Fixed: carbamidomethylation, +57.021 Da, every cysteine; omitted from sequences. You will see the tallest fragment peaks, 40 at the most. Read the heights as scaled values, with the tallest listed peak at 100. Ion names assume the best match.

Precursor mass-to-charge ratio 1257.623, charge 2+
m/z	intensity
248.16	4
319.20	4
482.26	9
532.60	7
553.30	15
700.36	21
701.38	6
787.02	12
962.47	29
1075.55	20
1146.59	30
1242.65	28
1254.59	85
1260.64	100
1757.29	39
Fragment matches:
y2	248.16
y3	319.20
y4	482.26
y5	553.30
y6	700.36
y12	1254.59
b9	962.47
b10	1075.55
b11	1146.59
b12	1260.64
Peptide: GPLQNLSDHLANPGTNNAFAYATK - highly likely, 90%
Modified residues: none | Molecular formula: C110H168N32O36 | Calculated mass: 2513.2299 Da | Intensity explained: 77% | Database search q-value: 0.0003 | Protein match: Chlorophyll a-b binding protein, chloroplastic (LhcII-4, Q93VE0) | Residues: 229-252 | Precursor neutral mass: 2513.231 Da

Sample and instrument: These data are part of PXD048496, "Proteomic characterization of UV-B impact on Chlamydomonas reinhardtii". The sample derives from Chlamydomonas reinhardtii. Sample details: material: cells, membrane-enriched pellet; treatment: control (UV-B blocked); time: 16 h; medium: High Salt Medium. Digestion was done with trypsin. Instrument used: Q Exactive HF.